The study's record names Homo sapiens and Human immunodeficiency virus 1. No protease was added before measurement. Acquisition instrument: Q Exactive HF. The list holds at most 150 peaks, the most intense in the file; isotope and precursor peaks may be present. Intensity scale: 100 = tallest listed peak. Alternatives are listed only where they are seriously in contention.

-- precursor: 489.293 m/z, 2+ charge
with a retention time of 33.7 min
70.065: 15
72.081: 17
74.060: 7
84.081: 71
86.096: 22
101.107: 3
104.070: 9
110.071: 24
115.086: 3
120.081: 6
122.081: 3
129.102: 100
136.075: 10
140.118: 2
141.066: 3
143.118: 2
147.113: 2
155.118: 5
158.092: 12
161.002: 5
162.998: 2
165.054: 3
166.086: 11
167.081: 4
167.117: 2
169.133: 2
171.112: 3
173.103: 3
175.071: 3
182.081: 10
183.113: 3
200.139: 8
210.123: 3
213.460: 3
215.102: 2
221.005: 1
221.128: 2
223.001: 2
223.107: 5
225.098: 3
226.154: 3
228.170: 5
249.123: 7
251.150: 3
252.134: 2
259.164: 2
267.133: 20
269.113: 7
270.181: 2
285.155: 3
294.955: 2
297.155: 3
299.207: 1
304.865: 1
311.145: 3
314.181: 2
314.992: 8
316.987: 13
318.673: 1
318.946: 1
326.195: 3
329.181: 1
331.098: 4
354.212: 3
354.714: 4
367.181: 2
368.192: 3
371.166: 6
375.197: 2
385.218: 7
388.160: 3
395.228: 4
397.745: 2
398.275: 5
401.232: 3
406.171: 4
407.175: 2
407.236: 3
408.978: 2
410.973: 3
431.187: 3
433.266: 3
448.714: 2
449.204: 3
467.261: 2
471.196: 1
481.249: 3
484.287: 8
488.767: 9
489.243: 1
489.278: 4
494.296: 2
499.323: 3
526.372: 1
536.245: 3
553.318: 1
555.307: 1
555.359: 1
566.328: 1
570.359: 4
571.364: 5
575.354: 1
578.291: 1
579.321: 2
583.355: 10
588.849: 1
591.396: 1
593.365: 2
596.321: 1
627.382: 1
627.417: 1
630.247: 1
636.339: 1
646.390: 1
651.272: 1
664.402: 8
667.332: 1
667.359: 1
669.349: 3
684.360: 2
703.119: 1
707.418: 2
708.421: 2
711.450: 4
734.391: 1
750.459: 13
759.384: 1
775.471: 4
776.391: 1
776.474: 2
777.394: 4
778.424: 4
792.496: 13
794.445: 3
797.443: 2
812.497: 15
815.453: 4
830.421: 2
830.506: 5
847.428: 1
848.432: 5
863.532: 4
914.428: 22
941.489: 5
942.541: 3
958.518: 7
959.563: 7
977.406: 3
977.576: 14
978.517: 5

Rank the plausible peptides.
NAKAVVKTF
Assignment confidence: confident
Also possible: none close

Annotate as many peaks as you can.
72.08 imm V, 74.06 imm T, 84.08 imm K-NH3, 101.11 imm K, 120.08 imm F, 158.09 a_2, 166.09 y_1, 249.12 y_2-H2O, 267.13 y_2, 270.18 int AVV, 297.16 b_3-NH3, 299.21 int KAV, 314.18 b_3, 368.19 b_4-NH3, 385.22 b_4, 395.23 y_3, 397.75 b_8-H2O++, 398.28 int KAVV, 467.26 b_5-NH3, 484.29 b_5, 494.30 y_4, 555.36 a_6, 566.33 b_6-NH3, 575.35 y_5-H2O, 583.36 b_6, 593.37 y_5, 646.39 y_6-H2O, 664.40 y_6, 711.45 b_7, 775.47 y_7-NH3, 776.47 y_7-NH3 isotope, 792.50 y_7, 812.50 b_8, 863.53 y_8, 977.58 parent
Likely interfering peptide: KASGIIHSY, 2+, precursor 488.27. Ions: 182.08 y_1, 200.14 b_2, 269.11 y_2, 406.17 y_3, 570.36 b_6, 707.42 b_7, 776.39 y_7, 794.45 b_8, 847.43 y_8